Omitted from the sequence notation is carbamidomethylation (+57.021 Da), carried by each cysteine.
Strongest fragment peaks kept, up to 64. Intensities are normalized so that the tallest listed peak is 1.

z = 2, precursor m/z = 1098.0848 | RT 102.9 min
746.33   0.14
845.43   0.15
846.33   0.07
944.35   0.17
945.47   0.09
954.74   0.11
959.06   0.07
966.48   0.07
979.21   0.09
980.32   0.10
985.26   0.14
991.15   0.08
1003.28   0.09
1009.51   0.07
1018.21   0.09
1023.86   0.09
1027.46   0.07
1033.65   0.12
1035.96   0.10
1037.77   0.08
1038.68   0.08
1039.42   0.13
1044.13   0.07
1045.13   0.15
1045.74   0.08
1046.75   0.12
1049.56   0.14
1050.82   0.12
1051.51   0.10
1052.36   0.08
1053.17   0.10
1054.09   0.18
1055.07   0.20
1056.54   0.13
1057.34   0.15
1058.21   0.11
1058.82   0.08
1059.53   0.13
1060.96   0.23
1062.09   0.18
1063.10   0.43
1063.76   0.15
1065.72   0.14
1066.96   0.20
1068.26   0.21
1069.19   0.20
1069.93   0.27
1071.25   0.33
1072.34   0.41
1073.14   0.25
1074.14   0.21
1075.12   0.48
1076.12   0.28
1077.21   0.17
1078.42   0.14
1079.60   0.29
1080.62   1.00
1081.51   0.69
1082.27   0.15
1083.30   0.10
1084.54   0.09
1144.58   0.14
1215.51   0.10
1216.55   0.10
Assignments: 746.33 [y7], 845.43 [y8], 944.35 [y9], 1057.34 [y10], 1144.58 [y11], 1215.51 [y12], 980.32 [b9], 1051.51 [b10], 846.33 [y8 iso1], 945.47 [y9 iso1], 1052.36 [b10 iso1], 1058.21 [y10 iso1]
First choice: LLAADSDFFASLVVDAVQSVK (90%)
PTMs: none
Formula: C100H159N23O32
Precursor error: +1.3 ppm
Matched intensity: 13%
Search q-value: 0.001
Precursor neutral mass: 2194.155 Da
Residues whose order the peaks leave open: L1-F9, D15-K21

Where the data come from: Proteins were proteolysed with trypsin. Fragmentation used: CID. MS2 resolution: low (0.5 m/z tolerance).